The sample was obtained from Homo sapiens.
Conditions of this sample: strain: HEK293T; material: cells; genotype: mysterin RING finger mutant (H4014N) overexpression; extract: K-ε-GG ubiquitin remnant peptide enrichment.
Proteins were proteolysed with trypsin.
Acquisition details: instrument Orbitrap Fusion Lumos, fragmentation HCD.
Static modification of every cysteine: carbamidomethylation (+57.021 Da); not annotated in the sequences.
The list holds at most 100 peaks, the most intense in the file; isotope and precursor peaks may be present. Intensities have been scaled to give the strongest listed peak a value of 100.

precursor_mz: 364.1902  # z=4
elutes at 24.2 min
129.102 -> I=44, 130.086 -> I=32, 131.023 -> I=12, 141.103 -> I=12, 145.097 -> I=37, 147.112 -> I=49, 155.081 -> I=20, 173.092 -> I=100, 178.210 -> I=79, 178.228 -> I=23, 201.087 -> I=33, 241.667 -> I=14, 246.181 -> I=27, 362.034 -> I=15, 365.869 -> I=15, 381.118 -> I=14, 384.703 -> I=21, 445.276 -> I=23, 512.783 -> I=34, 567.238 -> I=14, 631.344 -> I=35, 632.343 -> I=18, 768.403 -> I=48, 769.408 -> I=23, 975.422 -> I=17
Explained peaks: y(1)-18 at 129.102 | y(1)-17 at 130.086 | y(1) at 147.112 | a(2) at 173.092 | b(2) at 201.087 | y(2) at 246.181 | y(7)^2 at 384.703 | y(4) at 445.276 | y(6) at 631.344 | y(6) 13C at 632.343 | y(7) at 768.403 | y(7) 13C at 769.408
Possible sequences:
1. AETAAK[GG]HGEAQVK, secure, 99%
Theoretical neutral mass: 1452.7321 Da | Matched intensity: 60% | Observed mass: 1452.732 Da | Order not shown by the fragments: A1-E2, T3-K6, G8-E9, A10-Q11